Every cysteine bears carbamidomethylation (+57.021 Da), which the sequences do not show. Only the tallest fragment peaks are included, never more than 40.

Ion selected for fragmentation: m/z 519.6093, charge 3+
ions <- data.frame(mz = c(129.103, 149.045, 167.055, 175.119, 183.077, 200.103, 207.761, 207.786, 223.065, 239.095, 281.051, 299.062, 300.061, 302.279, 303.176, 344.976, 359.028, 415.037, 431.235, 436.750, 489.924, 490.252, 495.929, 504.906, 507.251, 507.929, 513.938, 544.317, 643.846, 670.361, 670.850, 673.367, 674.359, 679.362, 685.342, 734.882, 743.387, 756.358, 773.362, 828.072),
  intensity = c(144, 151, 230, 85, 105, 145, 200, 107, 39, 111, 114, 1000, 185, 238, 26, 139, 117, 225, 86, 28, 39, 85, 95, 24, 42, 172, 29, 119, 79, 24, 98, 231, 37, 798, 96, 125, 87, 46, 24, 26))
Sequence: AQAEREAKELQQR
Chance of being right: 99%
PTMs: none; Matched intensity: 39%; Bonds covered: 10 of 12; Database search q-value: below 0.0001; Taxon: Homo sapiens; Order not shown by the fragments: E4-E6
Marked peaks: 175.119 -> y1, 183.077 -> b2-NH3, 200.103 -> b2, 303.176 -> y2, 431.235 -> y3, 436.750 -> y7++, 495.929 -> y12+++, 507.251 -> b9++, 513.938 -> p-NH3+++, 544.317 -> y4, 643.846 -> y10++, 670.361 -> y11-H2O++, 670.850 -> y11-NH3++, 673.367 -> y5, 679.362 -> y11++, 734.882 -> y12-NH3++, 743.387 -> y12++, 756.358 -> b7

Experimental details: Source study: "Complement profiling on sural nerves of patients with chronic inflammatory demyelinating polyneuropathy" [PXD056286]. Sample organism: Homo sapiens. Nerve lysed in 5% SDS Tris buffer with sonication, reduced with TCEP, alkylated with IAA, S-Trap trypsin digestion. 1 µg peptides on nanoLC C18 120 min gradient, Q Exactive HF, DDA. Recorded for this sample: material: sural nerve. The digesting enzyme was trypsin. The mass spectrometer used was Q Exactive HF, with HCD as the fragmentation method.